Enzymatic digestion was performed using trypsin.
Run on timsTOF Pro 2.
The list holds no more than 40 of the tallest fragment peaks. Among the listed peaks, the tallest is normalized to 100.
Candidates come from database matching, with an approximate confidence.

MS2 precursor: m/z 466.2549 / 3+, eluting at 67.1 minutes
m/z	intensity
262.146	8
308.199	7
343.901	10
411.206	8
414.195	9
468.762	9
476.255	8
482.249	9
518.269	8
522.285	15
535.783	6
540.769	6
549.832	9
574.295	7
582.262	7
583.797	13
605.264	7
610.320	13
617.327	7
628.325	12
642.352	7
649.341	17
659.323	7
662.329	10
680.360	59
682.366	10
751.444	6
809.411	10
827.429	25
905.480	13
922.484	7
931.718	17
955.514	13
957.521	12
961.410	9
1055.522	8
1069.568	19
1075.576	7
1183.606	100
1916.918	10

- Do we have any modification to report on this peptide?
  No modifications to list.

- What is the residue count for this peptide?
  A total of 12 residues.

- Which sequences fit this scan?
  VLNDKFASFIDK
P(correct): 99%
Close rivals: none close

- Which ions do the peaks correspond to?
  522.285 (y4+), 535.783 (y9++), 583.797 (y10-H2O++), 649.341 (y11++), 680.360 (y6+), 809.411 (y7-H2O+), 827.429 (y7+), 955.514 (y8+)

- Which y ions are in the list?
  y4, y6, y7, y8, y9 and y11.

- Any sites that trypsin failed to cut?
  1 missed: after K5.

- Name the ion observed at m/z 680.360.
  The ion y6+ accounts for m/z 680.360: the last 6 residues (ASFIDK), charge 1+.